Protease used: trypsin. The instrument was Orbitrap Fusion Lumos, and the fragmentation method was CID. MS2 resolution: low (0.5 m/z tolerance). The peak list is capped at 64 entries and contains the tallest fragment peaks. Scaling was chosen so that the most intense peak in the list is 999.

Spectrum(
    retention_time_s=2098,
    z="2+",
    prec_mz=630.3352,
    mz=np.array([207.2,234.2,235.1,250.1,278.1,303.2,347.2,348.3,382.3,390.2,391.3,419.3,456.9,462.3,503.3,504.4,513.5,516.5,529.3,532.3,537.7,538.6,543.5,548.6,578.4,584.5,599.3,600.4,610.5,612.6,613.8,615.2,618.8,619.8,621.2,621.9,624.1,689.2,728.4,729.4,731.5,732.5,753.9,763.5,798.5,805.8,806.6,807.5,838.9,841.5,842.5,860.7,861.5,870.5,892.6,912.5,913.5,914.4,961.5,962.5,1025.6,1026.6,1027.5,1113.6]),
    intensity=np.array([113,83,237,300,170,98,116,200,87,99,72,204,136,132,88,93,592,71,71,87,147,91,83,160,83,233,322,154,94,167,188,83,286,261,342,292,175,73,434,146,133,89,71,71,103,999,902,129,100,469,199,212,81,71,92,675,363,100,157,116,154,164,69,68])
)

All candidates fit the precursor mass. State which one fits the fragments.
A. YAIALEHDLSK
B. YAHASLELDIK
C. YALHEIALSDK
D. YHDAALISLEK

Choice A, YAIALEHDLSK.

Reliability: very high
Assigned peaks: 912.5 [y8]; 513.5 [y9(2+)]; 841.5 [y7]; 728.4 [y6]; 621.2 [p-H2O(2+)]; 599.3 [y5]; 235.1 [b2]; 419.3 [b4]; 348.3 [b3]; 842.5 [y7+i]; 1026.6 [b9]; 600.4 [y5+i]; 1025.6 [y9]; 729.4 [y6+i]; 456.9 [y8(2+)]; 462.3 [y4]; 347.2 [y3]; 207.2 [a2]; 798.5 [b7]; 532.3 [b5]; 234.2 [y2]; 1027.5 [b9+i]; 1113.6 [b10]